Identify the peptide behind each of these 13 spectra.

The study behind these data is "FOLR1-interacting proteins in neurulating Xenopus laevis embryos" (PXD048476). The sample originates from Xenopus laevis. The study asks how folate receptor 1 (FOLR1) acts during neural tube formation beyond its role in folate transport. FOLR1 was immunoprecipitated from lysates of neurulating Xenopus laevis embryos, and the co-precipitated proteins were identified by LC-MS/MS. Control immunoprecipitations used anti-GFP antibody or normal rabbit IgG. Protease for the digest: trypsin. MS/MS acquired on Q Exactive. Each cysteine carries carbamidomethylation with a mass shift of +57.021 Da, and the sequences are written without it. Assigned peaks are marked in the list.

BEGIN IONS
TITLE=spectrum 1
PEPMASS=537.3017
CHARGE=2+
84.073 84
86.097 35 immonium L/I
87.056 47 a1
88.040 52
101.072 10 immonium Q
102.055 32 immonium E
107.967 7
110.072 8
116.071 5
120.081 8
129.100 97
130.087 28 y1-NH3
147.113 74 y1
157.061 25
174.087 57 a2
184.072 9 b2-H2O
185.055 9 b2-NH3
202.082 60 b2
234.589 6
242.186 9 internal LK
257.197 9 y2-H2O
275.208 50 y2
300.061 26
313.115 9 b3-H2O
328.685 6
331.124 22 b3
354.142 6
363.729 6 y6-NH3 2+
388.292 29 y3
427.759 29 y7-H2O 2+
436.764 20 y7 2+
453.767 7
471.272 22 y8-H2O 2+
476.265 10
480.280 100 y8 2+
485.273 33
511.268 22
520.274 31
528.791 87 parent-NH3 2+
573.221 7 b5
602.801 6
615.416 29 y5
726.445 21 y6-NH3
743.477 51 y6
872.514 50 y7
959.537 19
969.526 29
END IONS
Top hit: NSEQNILKK - firm
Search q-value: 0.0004
Source protein: Vitellogenin-A1 (LOC108714181, A0A1L8GLM1)
Order taken from the database: none

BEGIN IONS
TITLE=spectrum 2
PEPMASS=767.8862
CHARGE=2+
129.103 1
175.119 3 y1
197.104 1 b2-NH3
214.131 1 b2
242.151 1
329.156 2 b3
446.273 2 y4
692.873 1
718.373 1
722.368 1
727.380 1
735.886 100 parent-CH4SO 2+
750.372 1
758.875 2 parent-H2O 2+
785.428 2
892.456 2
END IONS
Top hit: GRDQGSVIM(ox)EVTAR - good
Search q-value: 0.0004
Source protein: Vitellogenin-A1 (LOC108714181, A0A1L8GLM1)
Order taken from the database: G1-R2, Q4-E10, V11-A13

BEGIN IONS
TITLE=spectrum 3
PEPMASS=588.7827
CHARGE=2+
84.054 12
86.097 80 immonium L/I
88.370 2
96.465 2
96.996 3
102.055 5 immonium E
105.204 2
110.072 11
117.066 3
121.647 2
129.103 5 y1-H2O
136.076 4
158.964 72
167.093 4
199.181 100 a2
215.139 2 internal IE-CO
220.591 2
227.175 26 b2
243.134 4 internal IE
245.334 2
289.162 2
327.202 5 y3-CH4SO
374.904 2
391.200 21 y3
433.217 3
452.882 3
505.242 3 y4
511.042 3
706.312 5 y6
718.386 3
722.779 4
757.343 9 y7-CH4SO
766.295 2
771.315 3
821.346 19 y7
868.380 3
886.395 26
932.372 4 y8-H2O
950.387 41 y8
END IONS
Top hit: LIEDSNNPM(ox)K - firm
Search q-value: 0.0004
Source protein: Serine protease inhibitor A6 (serpina6, Q00387)
Order taken from the database: S5-N6, P8-K10

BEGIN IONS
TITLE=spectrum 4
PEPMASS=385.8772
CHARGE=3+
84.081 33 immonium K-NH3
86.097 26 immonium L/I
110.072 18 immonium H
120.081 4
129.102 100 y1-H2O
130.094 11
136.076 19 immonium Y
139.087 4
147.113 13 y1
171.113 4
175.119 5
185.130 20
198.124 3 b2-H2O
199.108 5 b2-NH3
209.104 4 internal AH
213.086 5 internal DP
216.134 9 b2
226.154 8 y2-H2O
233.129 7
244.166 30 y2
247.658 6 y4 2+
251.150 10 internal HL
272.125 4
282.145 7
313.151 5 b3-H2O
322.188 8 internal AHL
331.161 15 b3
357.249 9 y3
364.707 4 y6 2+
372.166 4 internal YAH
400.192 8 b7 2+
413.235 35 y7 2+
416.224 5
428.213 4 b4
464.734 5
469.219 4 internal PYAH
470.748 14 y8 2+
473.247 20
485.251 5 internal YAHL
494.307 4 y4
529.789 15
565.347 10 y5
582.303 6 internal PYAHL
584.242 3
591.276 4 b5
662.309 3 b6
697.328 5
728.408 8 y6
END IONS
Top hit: SKDPYAHLPK - firm
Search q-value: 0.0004
Order taken from the database: S1-K2

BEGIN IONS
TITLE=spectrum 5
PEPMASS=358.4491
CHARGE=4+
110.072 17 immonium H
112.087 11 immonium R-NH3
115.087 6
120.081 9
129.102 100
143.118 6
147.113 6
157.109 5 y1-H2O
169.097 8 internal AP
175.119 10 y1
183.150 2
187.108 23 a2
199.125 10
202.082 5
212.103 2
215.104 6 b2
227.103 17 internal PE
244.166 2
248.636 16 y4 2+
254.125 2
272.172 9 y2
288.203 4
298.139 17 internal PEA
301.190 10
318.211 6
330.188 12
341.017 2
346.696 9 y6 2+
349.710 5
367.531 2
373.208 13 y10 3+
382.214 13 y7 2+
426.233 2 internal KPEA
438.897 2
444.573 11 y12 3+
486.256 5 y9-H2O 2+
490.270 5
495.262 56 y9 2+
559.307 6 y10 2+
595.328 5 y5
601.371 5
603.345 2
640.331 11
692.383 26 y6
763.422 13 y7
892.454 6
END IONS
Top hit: VDVKPEAPVHSPR - firm
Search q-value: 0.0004
Order taken from the database: P5-E6, H10-S11

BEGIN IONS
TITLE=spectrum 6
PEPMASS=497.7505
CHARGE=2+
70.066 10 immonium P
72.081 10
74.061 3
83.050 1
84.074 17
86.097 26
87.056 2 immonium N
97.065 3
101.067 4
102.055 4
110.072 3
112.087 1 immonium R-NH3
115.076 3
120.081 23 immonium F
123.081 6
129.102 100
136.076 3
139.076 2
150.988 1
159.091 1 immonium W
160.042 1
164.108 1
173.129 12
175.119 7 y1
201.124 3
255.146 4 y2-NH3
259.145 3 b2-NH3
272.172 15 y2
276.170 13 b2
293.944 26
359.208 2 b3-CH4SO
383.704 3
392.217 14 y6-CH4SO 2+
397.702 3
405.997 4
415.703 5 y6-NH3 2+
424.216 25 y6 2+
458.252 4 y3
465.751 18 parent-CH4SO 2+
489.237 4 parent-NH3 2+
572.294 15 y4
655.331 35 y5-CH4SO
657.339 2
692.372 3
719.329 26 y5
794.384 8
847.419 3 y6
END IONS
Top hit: FKM(ox)NWPR - firm
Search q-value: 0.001
Order taken from the database: none

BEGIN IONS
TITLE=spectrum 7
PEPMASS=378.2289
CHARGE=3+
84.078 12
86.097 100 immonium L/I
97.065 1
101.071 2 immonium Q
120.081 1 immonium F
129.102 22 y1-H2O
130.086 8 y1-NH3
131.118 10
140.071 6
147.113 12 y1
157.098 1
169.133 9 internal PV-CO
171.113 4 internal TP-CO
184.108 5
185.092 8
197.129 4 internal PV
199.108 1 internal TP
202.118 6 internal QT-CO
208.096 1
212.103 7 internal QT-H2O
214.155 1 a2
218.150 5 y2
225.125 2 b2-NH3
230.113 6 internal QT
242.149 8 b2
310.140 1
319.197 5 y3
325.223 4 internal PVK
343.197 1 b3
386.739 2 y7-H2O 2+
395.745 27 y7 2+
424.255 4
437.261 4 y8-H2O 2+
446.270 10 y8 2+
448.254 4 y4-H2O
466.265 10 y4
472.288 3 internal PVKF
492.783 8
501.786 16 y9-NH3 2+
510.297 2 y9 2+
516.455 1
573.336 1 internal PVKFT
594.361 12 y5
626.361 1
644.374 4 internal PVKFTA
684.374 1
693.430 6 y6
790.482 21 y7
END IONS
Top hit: IQTPVKFTAK - firm
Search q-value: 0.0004
Order taken from the database: none

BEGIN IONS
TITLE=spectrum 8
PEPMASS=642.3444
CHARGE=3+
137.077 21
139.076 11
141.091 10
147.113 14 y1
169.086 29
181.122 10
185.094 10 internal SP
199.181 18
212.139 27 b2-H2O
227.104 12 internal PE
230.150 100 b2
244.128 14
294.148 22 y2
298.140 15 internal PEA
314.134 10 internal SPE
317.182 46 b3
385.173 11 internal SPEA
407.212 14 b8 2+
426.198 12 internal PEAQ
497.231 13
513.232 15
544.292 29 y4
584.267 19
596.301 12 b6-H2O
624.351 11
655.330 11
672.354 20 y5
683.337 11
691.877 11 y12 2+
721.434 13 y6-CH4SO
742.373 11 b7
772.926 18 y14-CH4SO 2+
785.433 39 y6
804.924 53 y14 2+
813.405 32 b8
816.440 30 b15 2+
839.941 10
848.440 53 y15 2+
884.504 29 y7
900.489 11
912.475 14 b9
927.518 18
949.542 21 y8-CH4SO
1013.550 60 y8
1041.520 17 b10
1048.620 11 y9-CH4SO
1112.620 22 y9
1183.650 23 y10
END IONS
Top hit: TKSPEAQAVEVLQHLM(ox)K - firm
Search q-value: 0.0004
Source protein: Vitellogenin-A1 (LOC108714181, A0A1L8GLM1)
Order taken from the database: T1-K2, P4-E5, A6-Q7, H14-L15

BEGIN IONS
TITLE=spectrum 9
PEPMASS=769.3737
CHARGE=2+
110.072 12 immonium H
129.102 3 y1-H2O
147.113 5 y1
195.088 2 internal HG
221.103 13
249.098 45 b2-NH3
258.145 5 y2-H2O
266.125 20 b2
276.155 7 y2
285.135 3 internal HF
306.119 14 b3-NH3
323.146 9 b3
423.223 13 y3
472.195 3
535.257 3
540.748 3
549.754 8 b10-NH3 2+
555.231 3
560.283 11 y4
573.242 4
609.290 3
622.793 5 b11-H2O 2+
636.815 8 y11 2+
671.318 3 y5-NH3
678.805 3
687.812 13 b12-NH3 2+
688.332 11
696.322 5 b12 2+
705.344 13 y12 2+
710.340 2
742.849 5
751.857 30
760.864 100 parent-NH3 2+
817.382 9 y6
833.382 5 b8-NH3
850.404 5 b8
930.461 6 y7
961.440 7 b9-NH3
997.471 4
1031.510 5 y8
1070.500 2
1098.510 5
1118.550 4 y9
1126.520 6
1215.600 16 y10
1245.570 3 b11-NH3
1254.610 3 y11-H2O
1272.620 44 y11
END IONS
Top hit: QHGPSTLEQHFEK - firm
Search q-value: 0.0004
Order taken from the database: none

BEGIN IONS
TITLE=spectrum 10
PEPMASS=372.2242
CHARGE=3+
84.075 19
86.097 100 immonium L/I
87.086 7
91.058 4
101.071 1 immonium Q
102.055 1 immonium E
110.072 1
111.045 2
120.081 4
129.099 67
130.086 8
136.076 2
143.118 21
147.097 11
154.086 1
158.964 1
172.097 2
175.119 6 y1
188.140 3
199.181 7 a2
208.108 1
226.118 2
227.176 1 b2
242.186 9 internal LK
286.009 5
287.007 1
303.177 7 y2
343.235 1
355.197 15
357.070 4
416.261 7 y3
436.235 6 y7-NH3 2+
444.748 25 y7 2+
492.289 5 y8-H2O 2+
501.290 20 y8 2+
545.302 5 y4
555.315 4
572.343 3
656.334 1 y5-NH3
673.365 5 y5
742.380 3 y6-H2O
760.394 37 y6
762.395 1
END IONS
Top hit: ILKSQEIQR - firm
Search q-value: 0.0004
Order taken from the database: none

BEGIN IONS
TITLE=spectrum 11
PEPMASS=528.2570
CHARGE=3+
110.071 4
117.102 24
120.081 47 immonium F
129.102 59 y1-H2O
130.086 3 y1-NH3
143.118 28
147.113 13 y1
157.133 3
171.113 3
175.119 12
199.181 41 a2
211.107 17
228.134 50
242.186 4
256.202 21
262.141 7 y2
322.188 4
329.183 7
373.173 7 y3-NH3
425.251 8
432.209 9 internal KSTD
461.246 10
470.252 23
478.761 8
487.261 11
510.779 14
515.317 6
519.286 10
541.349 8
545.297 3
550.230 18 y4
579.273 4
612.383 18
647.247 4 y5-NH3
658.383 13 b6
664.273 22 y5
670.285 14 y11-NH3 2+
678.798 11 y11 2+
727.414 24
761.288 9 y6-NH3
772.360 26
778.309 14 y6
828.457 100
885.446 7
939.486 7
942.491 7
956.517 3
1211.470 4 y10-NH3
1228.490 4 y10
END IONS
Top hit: IIKSTDFNNCQDK - firm
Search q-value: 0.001
Order taken from the database: S4-D6, C10-Q11

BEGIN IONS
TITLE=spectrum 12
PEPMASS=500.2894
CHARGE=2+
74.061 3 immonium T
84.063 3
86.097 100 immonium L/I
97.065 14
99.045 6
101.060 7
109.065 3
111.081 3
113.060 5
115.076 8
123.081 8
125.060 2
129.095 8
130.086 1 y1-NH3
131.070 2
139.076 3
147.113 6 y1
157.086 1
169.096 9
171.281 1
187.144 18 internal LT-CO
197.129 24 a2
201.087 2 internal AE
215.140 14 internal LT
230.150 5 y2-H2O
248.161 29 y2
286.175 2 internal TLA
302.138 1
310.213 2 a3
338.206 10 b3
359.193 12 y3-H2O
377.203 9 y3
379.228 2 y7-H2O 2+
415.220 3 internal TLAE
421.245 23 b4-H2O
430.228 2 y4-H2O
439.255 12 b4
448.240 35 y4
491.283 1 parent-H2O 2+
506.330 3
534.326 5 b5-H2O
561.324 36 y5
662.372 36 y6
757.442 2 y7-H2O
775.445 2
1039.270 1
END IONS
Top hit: (pyro)-QILTLAETK - firm
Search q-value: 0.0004
Order taken from the database: Q1-L3

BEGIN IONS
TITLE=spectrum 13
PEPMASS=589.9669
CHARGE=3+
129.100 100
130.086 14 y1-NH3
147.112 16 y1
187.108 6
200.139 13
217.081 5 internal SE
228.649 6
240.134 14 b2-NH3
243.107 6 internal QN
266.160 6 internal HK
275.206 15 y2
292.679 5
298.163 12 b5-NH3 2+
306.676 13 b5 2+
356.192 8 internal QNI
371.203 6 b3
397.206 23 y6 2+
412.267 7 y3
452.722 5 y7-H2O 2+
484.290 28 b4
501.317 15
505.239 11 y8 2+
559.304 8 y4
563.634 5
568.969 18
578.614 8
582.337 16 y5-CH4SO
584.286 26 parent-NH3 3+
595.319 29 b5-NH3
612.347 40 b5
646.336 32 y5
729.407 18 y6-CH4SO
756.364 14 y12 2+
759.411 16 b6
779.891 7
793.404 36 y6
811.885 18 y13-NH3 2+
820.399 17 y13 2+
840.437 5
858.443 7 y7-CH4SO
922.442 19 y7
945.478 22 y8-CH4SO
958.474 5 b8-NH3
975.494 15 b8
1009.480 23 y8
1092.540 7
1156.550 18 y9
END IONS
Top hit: KQNIQFSEFSM(ox)HKK - firm
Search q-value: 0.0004
Order taken from the database: none